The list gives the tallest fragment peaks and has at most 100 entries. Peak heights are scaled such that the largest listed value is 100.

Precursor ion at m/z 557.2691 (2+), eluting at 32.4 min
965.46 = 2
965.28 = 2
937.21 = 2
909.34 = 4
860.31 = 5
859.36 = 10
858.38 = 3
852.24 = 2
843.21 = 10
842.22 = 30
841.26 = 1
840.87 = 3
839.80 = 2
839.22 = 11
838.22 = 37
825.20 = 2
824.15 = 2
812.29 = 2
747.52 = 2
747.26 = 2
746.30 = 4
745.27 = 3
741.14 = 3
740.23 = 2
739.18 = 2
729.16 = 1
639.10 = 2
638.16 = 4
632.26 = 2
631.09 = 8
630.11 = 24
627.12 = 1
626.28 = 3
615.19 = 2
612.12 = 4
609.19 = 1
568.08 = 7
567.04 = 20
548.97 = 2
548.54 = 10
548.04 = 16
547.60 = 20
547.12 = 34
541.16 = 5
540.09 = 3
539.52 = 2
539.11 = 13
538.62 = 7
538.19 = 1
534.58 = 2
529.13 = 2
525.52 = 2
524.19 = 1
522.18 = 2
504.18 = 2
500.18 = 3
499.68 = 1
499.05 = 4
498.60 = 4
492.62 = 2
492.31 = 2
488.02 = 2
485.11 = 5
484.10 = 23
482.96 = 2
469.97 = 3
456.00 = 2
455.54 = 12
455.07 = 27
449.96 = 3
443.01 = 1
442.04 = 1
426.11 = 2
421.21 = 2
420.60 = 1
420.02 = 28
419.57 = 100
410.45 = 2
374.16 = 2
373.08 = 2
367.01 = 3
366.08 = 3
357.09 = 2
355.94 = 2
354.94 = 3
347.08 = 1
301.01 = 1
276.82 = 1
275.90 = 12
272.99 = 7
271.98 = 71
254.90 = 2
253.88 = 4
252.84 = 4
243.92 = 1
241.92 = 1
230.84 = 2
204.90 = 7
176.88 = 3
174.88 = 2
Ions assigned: a2 at 176.88 | b2 at 204.90 | y2 at 271.98 | b3 at 275.90 | b4-H2O at 354.94 | y8++ at 419.57 | y9++ at 455.07 | b5-H2O at 469.97 | y4 at 484.10 | y4 13C at 485.11 | b6-H2O at 541.16 | b7-H2O at 612.12 | y6 at 626.28 | y6 13C at 627.12 | b7 at 630.11 | b7 13C at 631.09 | y7 at 741.14 | b9-H2O at 824.15 | y8 at 838.22 | y8 13C at 839.22 | b9 at 842.22 | b9 13C at 843.21 | y9 at 909.34
Assignment: GFAPDAAPDPR
Conf.: 99%
Modified residues: none
Elemental formula: C49H72N14O16
Theoretical neutral mass: 1112.5251 Da
Error: -1.3 ppm
Cleavages seen: 6 of 10
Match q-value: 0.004
Precursor neutral mass: 1112.524 Da
Specificity: one end was not made by the enzyme
Order taken from the database: G1-F2, P8-D9, P10-R11

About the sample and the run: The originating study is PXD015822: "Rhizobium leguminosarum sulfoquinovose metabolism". Material from Rhizobium cf. leguminosarum was analysed. Recorded for this sample: material: whole cell lysate; treatment: sulfoquinovose. Digested with trypsin. Measured on LTQ Orbitrap Elite (CID). Fragment m/z values are accurate only to about 0.5.